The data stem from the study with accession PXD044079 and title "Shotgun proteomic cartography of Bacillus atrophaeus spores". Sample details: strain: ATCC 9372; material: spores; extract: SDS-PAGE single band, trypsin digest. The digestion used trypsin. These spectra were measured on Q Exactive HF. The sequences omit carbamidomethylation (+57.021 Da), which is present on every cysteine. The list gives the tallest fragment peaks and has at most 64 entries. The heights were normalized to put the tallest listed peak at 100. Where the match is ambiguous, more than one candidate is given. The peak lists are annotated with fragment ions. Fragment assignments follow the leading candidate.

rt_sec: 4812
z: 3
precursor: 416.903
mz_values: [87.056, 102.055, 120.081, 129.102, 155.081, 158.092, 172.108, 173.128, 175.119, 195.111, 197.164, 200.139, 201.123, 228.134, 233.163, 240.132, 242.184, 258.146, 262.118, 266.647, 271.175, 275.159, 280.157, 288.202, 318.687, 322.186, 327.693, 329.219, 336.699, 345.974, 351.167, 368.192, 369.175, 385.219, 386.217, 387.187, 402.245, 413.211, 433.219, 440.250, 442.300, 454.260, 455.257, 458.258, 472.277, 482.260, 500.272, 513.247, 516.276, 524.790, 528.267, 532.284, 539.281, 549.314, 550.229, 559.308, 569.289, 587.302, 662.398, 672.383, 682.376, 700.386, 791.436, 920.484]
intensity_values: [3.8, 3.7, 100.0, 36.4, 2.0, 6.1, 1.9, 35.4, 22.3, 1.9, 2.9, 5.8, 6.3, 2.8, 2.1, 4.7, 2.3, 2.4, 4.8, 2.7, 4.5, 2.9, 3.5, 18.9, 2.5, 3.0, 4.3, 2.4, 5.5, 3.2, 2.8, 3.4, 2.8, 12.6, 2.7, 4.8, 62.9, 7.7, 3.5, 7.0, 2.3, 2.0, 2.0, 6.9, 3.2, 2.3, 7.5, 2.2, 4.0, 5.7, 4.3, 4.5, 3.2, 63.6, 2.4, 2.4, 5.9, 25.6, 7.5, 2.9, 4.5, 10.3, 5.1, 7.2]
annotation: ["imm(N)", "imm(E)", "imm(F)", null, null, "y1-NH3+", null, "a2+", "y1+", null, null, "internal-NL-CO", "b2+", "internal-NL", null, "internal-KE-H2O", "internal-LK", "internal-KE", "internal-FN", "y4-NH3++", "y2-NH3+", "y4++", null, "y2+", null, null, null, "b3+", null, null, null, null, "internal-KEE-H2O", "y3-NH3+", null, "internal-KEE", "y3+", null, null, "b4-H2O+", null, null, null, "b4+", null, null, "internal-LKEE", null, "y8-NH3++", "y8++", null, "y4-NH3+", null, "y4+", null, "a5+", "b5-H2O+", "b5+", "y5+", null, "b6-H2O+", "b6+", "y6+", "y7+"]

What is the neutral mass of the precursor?
Subtract 1.00728 from the m/z and multiply the result by 3: 1247.687 Da.

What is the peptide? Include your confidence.
#1 SLKEELFNLR - confident

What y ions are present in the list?
y1, y2, y3, y4, y5, y6, y7 and y8.

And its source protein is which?
Large ribosomal subunit protein uL29 (rpmC, A0ABM5M3I8), residues 20 to 29.